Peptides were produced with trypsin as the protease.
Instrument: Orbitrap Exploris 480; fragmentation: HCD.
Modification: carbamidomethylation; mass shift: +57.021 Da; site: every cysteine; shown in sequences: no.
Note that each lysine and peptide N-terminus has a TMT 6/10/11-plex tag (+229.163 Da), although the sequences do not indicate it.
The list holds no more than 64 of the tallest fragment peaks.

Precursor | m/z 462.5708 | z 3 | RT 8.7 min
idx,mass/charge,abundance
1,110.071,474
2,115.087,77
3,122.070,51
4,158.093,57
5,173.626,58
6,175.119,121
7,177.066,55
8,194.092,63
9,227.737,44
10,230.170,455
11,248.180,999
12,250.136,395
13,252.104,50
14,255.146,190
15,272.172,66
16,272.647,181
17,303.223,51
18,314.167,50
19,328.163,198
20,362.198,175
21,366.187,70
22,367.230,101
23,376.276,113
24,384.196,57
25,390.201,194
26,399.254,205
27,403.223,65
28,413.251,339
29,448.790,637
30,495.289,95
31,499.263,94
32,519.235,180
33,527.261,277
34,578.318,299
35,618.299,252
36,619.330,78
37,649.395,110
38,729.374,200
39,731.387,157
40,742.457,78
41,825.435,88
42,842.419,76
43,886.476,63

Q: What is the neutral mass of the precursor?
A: It is 1384.691 Da, since (m/z − 1.00728) × 3 gives that value.

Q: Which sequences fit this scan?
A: CHQLVSCPR
Certainty: 0.99

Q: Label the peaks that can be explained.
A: 110.07 immonium H, 158.09 y1-NH3, 175.12 y1, 230.17 tag ion, 255.15 y2-NH3, 272.17 y2, 328.16 b3^2, 390.20 b1, 499.26 a2, 519.24 y4, 527.26 b2, 618.30 y5, 731.39 y6, 842.42 y7-NH3

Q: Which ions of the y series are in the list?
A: y1, y2, y4, y5 and y6.

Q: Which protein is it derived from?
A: Pro-epidermal growth factor (EGF, P01133), residues 395 to 403.

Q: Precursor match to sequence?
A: Error in ppm: -0.1 (calculated m/z 462.5708).